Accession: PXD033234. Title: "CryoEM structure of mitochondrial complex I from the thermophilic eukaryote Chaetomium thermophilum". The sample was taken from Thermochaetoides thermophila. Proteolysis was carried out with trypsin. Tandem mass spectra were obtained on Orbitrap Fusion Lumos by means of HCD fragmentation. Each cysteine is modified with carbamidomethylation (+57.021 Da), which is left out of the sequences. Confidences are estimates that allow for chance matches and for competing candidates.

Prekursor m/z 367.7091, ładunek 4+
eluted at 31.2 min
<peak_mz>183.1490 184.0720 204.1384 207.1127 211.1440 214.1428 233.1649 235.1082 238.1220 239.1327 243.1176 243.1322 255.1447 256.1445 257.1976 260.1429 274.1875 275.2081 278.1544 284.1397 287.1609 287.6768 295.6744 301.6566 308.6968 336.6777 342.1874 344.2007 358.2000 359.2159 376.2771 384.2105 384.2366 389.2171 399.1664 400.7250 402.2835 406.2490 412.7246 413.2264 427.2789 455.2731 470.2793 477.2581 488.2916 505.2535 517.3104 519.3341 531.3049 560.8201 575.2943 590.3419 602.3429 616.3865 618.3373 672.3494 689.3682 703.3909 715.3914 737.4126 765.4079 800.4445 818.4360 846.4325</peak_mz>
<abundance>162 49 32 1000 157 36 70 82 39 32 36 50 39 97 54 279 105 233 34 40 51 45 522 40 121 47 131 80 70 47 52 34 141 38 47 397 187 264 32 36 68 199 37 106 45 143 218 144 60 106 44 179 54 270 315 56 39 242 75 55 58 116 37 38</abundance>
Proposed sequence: SFLNRAYPIMKK (0.99)
Modified residues: none
Elemental formula: C68H110N18O16S
Calculated mass: 1466.8068 Da
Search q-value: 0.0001
Neutral mass: 1466.807 Da
Stretches of unproven order: S1-F2, N4-R5
Explained peaks: 207.1127 a2, 618.3373 b5, 616.3865 y5, 406.2490 y3, 275.2081 y2, 455.2731 int(LNRA), 590.3419 a5, 519.3341 y4, 505.2535 int(NRAY), 384.2366 int(LNR), 342.1874 int(NRA), 308.6968 y5++, 560.8201 y9++, 235.1082 b2, 531.3049 int(FLNR), 672.3494 b6-NH3, 257.1976 y2-H2O, 336.6777 b6-NH3++, 689.3682 b6, 470.2793 int(PIMK)
Likely also present: GSGVPWDVRK, charge 3, m/z 367.53; its peaks: 402.2835 y3, 517.3104 y4, 703.3909 y5, 800.4445 y6